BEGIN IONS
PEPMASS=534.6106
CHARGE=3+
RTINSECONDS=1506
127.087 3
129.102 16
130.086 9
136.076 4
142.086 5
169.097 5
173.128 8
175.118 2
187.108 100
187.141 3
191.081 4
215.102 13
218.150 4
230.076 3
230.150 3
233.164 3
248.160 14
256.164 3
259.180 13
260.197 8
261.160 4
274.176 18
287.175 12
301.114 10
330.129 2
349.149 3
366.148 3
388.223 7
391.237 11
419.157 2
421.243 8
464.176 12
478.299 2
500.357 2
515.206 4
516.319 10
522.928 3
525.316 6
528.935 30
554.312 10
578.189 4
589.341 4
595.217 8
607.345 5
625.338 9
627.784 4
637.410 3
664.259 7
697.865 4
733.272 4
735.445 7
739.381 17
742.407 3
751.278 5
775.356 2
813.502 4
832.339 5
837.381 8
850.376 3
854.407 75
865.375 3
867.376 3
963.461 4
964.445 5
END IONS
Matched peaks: 528.935 (prec-NH3+++) | 129.102 (y1-H2O) | 130.086 (y1-NH3) | 664.259 (b6-NH3) | 735.445 (y6) | 751.278 (b7-NH3) | 607.345 (y5) | 169.097 (b2-NH3) | 218.150 (y2) | 627.784 (b11-NH3++) | 589.341 (y5-H2O) | 867.376 (b8) | 478.299 (y4)
Peptide matches:
* KGSEQESVKEFLAK + a sodium ion in place of a proton (+21.982 Da) (site open) - 40%
Observed mass: 1600.810 Da

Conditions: Sample origin: Mus musculus. The proteins underwent trypsin digestion. Measured on Orbitrap Fusion Lumos (HCD).